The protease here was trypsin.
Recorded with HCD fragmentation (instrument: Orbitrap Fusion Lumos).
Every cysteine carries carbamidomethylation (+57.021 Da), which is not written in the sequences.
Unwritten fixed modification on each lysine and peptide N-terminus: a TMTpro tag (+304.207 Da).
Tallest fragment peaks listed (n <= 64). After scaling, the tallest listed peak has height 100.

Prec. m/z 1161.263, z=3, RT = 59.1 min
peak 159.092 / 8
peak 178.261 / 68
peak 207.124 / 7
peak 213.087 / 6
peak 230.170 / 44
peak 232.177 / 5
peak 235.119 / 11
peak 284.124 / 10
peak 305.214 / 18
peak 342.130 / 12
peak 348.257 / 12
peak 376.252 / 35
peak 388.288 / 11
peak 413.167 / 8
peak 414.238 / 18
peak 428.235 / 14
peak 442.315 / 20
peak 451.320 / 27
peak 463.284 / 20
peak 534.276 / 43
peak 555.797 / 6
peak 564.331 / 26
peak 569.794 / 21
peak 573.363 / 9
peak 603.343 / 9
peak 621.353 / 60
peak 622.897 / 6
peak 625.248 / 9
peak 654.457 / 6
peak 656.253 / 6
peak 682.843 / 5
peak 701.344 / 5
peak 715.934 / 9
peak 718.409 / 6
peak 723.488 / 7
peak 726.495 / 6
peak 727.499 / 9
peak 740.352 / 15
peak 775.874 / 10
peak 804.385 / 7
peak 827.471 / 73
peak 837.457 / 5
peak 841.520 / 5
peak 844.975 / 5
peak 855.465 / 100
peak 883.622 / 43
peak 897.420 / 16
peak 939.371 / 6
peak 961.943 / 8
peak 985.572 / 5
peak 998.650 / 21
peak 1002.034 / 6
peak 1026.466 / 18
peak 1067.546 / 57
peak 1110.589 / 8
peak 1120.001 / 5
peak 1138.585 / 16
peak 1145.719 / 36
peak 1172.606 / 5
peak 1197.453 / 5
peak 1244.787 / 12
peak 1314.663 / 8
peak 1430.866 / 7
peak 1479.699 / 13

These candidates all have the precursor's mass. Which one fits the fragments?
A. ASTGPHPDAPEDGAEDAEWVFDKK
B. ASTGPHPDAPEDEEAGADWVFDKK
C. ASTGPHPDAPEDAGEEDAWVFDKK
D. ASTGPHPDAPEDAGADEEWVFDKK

Option D.

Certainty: 0.99
Fragment ions:
y1: 451.320
y2: 883.622
y2²⁺: 442.315
y3: 998.650
y4: 1145.719
y4²⁺: 573.363
y5: 1244.787
y5²⁺: 622.897
y6: 1430.866
y6²⁺: 715.934
y8²⁺: 844.975
y12²⁺: 1002.034
y15²⁺: 1172.606
b1: 376.252
b2: 463.284
b3: 564.331
b4: 621.353
b5: 718.409
b6: 855.465
b6²⁺: 428.235
b8: 1067.546
b8²⁺: 534.276
b9: 1138.585
b9²⁺: 569.794
b11²⁺: 682.843
b12: 1479.699
b12²⁺: 740.352
b13²⁺: 775.874
b14²⁺: 804.385
b16²⁺: 897.420
b17²⁺: 961.943
b18²⁺: 1026.466
b4-H2O: 603.343
b6-H2O: 837.457
a1: 348.257
a6: 827.471
a9: 1110.589
int. PH-CO: 207.124
int. PD: 213.087
int. PH: 235.119
int. PDA: 284.124
int. PED: 342.130
int. DAPE: 413.167
int. PDAPED: 625.248
imm W: 159.092
tag ion: 305.214